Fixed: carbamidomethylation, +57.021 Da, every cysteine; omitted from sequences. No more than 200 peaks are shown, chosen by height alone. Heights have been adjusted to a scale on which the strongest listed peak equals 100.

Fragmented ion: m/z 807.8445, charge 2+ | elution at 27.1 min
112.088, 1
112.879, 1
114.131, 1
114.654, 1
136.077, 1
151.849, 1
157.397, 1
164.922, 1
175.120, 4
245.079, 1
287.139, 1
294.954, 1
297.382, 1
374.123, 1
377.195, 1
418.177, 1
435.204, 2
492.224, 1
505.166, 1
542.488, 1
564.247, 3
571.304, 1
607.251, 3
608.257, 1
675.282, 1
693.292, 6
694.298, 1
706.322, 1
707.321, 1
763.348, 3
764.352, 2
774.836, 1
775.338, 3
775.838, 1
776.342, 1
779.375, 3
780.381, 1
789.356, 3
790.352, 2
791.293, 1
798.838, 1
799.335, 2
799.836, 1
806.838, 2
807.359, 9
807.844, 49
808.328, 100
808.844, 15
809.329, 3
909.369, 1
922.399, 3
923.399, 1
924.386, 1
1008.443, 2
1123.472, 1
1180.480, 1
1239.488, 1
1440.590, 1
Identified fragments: 807.844 is precursor^2, 693.292 is y5, 175.120 is y1, 789.356 is b7-H2O, 607.251 is b5, 564.247 is y4, 922.399 is b8, 435.204 is y3, 799.335 is precursor-NH3^2, 1008.443 is y8, 791.293 is y6-NH3, 798.838 is precursor-H2O^2, 608.257 is b5 iso1, 799.836 is precursor-NH3^2 iso1, 923.399 is b8 iso1, 374.123 is int DEE, 909.369 is y7, 1123.472 is y9, 694.298 is y5 iso1, 706.322 is b6, 377.195 is b3, 492.224 is b4, 1180.480 is b10, 418.177 is y3-NH3, 245.079 is int DE, 287.139 is y2-NH3, 707.321 is b6 iso1, 505.166 is int DEEM, 675.282 is y5-H2O, 112.088 is Imm-R-NH3, 136.077 is Imm-Y
Interpretation: YGRDDVTDEEMER (99%)
Elemental formula: C64H99N19O28S; Monoisotopic mass: 1613.6628 Da; Bond coverage: 8 of 12; Organism: Homo sapiens; Residues whose order the peaks leave open: Y1-R3, T7-D8, M11-E12

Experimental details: The sample is from Homo sapiens. The proteins had been digested by trypsin. Note that fragmentation was by HCD.